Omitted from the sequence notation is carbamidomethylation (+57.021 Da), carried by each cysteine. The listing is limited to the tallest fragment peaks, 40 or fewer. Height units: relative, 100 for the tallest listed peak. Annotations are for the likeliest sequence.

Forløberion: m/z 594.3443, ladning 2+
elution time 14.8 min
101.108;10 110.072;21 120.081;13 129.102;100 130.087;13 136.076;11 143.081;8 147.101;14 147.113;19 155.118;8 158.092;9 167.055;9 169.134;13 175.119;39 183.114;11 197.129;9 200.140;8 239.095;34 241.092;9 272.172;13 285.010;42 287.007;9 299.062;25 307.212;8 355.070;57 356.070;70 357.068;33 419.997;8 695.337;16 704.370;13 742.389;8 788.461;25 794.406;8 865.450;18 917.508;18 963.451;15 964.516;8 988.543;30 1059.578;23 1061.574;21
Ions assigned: 101.108 is a(1), 158.092 is y(1)-NH3, 175.119 is y(1), 183.114 is b(2)-NH3, 200.140 is b(2), 788.461 is y(7), 917.508 is y(8), 988.543 is y(9), 1059.578 is y(10)
Plausible peptides:
- KAAEAQLTLSR, firm
Formula: C50H90N16O17
Precursor error: +5.9 ppm
Intensity explained: 21%
From protein: Radial spoke protein 17 (RSP17, Q27YT8)
Location: 273-283
Protein's organism: Chlamydomonas reinhardtii
Precursor neutral mass: 1186.674 Da

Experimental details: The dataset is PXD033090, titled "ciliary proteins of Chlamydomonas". The analysed material came from Chlamydomonas reinhardtii. Cilia isolated by pH shock deciliation and sucrose gradient; RIPA lysis, acetone precipitation, reduction/alkylation, trypsin digestion in SDC; nano-LC C18 (EASY-nLC1200) on Q Exactive HF-X, DDA top 20 HCD; label-free quantification. Conditions of this sample: strain: 21gr (CC-1690, mt+); genotype: wild type; material: cilia. Enzyme: trypsin. Ions fragmented via HCD.